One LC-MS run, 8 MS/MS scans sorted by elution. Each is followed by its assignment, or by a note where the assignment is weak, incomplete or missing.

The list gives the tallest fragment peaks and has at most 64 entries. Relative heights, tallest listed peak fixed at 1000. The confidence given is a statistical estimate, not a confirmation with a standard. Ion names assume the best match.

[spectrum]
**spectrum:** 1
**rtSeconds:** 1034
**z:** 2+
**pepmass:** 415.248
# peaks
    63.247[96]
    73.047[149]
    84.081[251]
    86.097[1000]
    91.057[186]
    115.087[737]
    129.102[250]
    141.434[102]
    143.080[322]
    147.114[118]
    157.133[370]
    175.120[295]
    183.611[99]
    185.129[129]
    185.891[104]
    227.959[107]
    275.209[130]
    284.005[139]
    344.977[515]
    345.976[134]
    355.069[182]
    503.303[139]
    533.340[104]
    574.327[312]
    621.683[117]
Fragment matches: 147.114 y1 +K; 275.209 y2 +K; 503.303 y4 +NN; 574.327 y5 +A; 143.080 b2 +AA; 129.102 y1-H2O; 115.087 a2; 157.133 int. AL-CO; 185.129 int. AL; 84.081 imm K-NH3; 86.097 imm L/I
Interpretation: AALANNKK (almost certain)
Cleavages seen: 5 of 7; From protein: UPF0154 protein SPD_1662 (SPD_1662, Q04IS6); Protein's organism: Streptococcus pneumoniae; Residues whose order the peaks leave open: none

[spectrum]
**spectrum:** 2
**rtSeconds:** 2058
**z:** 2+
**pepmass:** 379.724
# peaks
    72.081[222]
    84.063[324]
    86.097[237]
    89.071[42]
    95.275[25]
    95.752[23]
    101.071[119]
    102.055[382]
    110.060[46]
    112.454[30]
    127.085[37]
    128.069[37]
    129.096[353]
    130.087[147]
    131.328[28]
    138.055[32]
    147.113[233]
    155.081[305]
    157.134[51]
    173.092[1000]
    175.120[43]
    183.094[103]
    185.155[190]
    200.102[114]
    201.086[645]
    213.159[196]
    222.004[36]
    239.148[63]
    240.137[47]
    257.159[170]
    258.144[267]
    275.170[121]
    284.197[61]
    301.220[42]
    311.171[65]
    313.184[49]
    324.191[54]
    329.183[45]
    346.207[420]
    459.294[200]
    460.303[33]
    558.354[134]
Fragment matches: 147.113 y1 +K; 275.170 y2 +Q; 346.207 y3 +A; 459.294 y4 +L; 558.354 y5 +V; 201.086 b2 +AE; 130.087 y1-NH3; 257.159 y2-H2O; 258.144 y2-NH3; 329.183 y3-NH3; 173.092 a2; 200.102 int. AQ; 213.159 int. VL; 284.197 int. VLA; 313.184 int. LAQ; 72.081 imm V; 86.097 imm L/I; 101.071 imm Q; 102.055 imm E
Interpretation: AEVLAQK (almost certain)
Cleavages seen: 5 of 6; From protein: ATP synthase subunit b (atpF, Q04HT5); Protein's organism: Streptococcus pneumoniae; Residues whose order the peaks leave open: A1-E2

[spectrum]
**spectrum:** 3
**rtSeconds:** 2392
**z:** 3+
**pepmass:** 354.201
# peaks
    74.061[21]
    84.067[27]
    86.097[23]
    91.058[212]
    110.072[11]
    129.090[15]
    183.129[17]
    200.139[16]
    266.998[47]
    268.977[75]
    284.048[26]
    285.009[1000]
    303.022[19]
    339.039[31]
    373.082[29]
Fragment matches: 74.061 y1++ +K; 86.097 imm L/I; 110.072 imm H
Interpretation: TNLPLHTHK (about even)

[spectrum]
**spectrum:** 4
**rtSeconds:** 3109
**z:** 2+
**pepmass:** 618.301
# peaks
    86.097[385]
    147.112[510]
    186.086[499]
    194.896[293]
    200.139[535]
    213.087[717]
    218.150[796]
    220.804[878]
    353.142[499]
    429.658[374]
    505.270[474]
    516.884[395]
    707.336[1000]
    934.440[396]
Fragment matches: 147.112 y1 +K; 218.150 y2 +A; 707.336 y7; 200.139 y2-H2O; 213.087 b2-H2O; 186.086 int. AN; 86.097 imm L/I
Interpretation: ETANLSDMGVAK (highly likely)
Cleavages seen: 3 of 11; From protein: UPF0210 protein SP_0239 (SP_0239, Q97ST4); Protein's organism: Streptococcus pneumoniae; Residues whose order the peaks leave open: E1-L5, S6-V10

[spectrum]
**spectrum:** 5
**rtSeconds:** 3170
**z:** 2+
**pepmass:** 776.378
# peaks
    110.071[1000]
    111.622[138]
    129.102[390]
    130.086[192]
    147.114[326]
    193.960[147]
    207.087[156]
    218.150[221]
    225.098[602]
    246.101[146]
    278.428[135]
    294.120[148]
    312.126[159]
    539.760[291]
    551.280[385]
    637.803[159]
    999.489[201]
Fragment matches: 147.114 y1 +K; 218.150 y2 +A; 551.280 y5 +TTM; 999.489 y9; 225.098 b2 +HS; 312.126 b3 +S; 129.102 y1-H2O; 130.086 y1-NH3; 207.087 b2-H2O; 294.120 b3-H2O; 110.071 imm H
Interpretation: HSSIQYEGVTTMAK (highly likely)
Cleavages seen: 6 of 13; From protein: Formate acetyltransferase (pflB, A0A0H2ZQE4); Protein's organism: Streptococcus pneumoniae; Residues whose order the peaks leave open: H1-S2, I4-Q5, Y6-V9, T10-M12

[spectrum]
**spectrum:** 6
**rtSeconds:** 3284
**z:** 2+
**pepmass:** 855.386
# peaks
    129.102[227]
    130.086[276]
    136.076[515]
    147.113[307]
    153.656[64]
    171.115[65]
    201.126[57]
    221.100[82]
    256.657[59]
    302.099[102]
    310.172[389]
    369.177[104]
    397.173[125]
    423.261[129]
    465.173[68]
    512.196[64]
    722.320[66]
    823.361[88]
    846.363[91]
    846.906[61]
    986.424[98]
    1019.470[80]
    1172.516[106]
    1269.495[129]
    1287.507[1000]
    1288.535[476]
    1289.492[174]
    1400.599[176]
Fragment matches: 147.113 y1 +K; 423.261 y3 +LY; 823.361 b7; 986.424 b8 +Y; 1287.507 b11 +GED; 1400.599 b12 +L; 129.102 y1-H2O; 130.086 y1-NH3; 1269.495 b11-H2O; 302.099 int. GED; 136.076 imm Y
Interpretation: ESGRYETYGEDLYK (highly likely)
Cleavages seen: 5 of 13; From protein: Proline--tRNA ligase (proS, Q04MI4); Protein's organism: Streptococcus pneumoniae; Residues whose order the peaks leave open: E1-T7, G9-D11

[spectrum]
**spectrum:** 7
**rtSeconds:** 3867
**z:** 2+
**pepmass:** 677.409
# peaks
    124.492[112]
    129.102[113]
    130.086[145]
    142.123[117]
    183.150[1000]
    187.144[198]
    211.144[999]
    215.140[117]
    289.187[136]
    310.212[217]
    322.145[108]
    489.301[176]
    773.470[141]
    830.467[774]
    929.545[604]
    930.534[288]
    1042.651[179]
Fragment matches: 289.187 y3 +AAK; 489.301 y5 +TV; 830.467 y9; 929.545 y10 +V; 215.140 b2 +LT; 129.102 y1-H2O; 130.086 y1-NH3; 187.144 a2; 310.212 int. PLV
Interpretation: LTPLVGNGLTVAAK (highly likely)
Cleavages seen: 5 of 13; From protein: Penicillin-binding protein 1A (ponA, Q04707); Protein's organism: Streptococcus pneumoniae; Residues whose order the peaks leave open: L1-T2, P3-L4, G6-L9, T10-V11, A12-K14

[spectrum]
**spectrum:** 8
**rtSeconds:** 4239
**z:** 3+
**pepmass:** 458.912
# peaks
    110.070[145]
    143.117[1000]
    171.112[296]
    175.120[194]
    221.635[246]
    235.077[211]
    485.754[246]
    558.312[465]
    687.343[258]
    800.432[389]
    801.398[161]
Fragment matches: 175.120 y1 +R; 558.312 y4 +HVF; 800.432 y6 +LE; 171.112 b2 +VA; 143.117 a2; 235.077 int. SM(ox); 110.070 imm H
Interpretation: VAGISM(ox)LEHVFR (highly likely)
Cleavages seen: 4 of 11; From protein: Bifunctional protein GlmU (glmU, Q04KU2); Protein's organism: Streptococcus pneumoniae; Residues whose order the peaks leave open: V1-A2, G3-M6, L7-E8, H9-F11

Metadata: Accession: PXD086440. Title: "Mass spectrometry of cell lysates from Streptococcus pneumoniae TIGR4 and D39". The study's record names Streptococcus pneumoniae TIGR4 and Streptococcus pneumoniae D39. Protease used: trypsin. Analysis was carried out on Q Exactive HF.